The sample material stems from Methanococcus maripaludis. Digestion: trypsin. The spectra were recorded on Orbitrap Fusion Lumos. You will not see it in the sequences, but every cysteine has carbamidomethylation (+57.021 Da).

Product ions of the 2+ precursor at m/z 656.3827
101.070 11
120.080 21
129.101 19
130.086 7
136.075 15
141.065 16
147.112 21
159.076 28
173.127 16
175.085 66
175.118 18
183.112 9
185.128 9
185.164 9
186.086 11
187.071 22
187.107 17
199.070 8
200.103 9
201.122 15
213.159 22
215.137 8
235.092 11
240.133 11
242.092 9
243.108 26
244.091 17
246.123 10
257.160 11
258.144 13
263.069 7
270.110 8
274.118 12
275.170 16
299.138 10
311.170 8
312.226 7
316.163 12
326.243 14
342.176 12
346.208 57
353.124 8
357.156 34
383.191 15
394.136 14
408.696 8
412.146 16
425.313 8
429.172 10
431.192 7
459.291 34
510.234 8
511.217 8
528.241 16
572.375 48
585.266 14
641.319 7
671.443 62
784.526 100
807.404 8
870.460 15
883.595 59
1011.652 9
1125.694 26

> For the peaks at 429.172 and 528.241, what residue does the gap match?
Here the gap is 99.069, a match for valine (V) with its residue mass of 99.068.

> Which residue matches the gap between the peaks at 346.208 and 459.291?
Spacing 113.083 -> leucine or isoleucine (L/I), residue mass 113.084.

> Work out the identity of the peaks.
147.112 -> y1; 275.170 -> y2; 346.208 -> y3; 459.291 -> y4; 572.375 -> y5; 671.443 -> y6; 784.526 -> y7; 883.595 -> y8; 1011.652 -> y9; 1125.694 -> y11; 187.071 -> b2; 244.091 -> b3; 429.172 -> b5; 528.241 -> b6; 641.319 -> b7; 129.101 -> y1-H2O; 130.086 -> y1-NH3; 257.160 -> y2-H2O; 258.144 -> y2-NH3; 412.146 -> b5-NH3; 510.234 -> b6-H2O; 511.217 -> b6-NH3; 159.076 -> a2; 185.128 -> int(IA); 185.164 -> int(VI-CO); 186.086 -> int(GQ); 200.103 -> int(AQ); 213.159 -> int(VI); 243.108 -> int(GGQ); 312.226 -> int(VIV); 326.243 -> int(IVL); 342.176 -> int(GGQV); 425.313 -> int(VIVL); 101.070 -> Q immonium

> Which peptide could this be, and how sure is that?
GEGGQVIVLIAQK
Assignment confidence: confident, 99%

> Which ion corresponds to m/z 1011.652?
Assignment for m/z 1011.652: y9, i.e. the last 9 residues (QVIVLIAQK), charge 1+.

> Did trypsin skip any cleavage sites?
Missed cleavages: none.

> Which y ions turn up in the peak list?
y1, y2, y3, y4, y5, y6, y7, y8, y9 and y11.

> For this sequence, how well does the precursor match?
The m/z calculates to 656.3852, so the error is -3.8 ppm.